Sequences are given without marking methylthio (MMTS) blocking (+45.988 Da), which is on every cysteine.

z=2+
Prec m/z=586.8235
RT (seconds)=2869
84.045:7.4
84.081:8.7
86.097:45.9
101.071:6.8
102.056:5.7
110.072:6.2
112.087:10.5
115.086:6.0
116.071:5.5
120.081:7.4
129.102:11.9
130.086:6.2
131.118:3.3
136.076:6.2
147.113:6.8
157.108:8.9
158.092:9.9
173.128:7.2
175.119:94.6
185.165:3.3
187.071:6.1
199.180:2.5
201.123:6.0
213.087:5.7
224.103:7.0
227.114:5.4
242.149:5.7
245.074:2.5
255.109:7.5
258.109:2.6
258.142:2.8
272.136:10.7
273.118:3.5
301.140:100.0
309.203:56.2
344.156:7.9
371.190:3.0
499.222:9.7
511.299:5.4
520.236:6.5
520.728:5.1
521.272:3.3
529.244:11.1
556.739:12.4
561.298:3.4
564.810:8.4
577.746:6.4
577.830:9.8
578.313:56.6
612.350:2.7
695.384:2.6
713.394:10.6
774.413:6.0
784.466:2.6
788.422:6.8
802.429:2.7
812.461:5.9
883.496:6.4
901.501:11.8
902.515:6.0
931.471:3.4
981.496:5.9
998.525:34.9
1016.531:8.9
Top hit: RDILNTVADR, probability 99%
PTMs: none
Labelled peaks:
  175.119 y1
  561.298 y5
  788.422 y7
  901.501 y8
  1016.531 y9
  272.136 b2
  612.350 b5
  713.394 b6
  812.461 b7
  883.496 b8
  998.525 b9
  157.108 y1-H2O
  158.092 y1-NH3
  273.118 y2-NH3
  344.156 y3-NH3
  255.109 b2-NH3
  695.384 b6-H2O
  981.496 b9-NH3
  784.466 a7
  578.313 p-NH3++
  173.128 internal-TV-CO
  187.071 internal-AD
  201.123 internal-TV
  86.097 Imm-L/I
  112.087 Imm-R-NH3

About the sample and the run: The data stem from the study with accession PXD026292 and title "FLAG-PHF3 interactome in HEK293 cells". In terms of species, the sample is from Homo sapiens. The study identifies PHF3 as a reader of the phosphorylated RNA polymerase II C-terminal domain and a regulator of transcription and mRNA stability. This dataset maps the PHF3 interactome: FLAG-tagged PHF3 was transiently expressed in HEK293T cells and immunoprecipitated with anti-FLAG beads, with empty-vector immunoprecipitations as controls, across several independent experiments. Digestion protease: trypsin. Note that the data were acquired on Q Exactive with HCD fragmentation.